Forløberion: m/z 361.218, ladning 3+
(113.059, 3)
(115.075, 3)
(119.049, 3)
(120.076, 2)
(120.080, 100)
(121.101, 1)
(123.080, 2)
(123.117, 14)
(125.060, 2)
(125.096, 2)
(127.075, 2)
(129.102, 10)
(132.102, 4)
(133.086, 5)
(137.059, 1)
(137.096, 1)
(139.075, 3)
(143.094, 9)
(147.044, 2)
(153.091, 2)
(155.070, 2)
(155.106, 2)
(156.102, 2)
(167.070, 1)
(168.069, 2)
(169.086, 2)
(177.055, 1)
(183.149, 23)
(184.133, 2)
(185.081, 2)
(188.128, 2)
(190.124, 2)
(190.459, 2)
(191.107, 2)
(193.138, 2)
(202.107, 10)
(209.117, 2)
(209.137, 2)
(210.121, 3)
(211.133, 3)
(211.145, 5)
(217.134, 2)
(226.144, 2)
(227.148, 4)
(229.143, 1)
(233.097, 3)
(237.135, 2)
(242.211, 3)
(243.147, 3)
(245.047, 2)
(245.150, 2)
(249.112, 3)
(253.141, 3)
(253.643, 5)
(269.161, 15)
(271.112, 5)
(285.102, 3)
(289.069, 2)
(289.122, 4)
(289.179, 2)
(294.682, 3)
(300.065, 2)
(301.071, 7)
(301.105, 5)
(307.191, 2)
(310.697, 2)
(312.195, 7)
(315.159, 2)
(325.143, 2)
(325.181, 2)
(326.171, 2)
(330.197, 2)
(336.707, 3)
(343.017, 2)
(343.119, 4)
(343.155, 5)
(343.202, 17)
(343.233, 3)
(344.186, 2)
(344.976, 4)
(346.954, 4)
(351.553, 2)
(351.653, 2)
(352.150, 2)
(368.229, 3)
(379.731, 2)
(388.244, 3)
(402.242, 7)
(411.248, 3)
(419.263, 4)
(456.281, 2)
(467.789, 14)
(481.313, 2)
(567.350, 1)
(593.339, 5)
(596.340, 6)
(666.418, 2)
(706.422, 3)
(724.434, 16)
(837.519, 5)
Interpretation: FPIKDLVHL (0.99)
Share of listed intensity explained: 39%
Bond coverage: 8 of 8
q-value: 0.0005
Organism: Homo sapiens
Neutral mass: 1080.632 Da
Peak identities:
imm F: 120.080
y6: 724.434
y2: 269.161
y8++: 467.789
y8+++: 312.195
y5: 596.340
y7: 837.519
y1: 132.102
y7++: 419.263
y6-H2O: 706.422
y3: 368.229
KDLV internal: 456.281
a2: 217.134
y4: 481.313
PIKDLV internal: 666.418
PIKDL internal: 567.350

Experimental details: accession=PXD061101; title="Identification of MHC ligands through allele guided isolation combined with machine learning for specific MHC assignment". The analysed material came from Homo sapiens. Conditions of this sample: strain: LP-1; material: cell line MHC class I immunopeptides; extract: 35% acetonitrile C18 elution. The experiment did not involve protease digestion of the sample. Tandem mass spectra were obtained on Q Exactive by means of HCD fragmentation.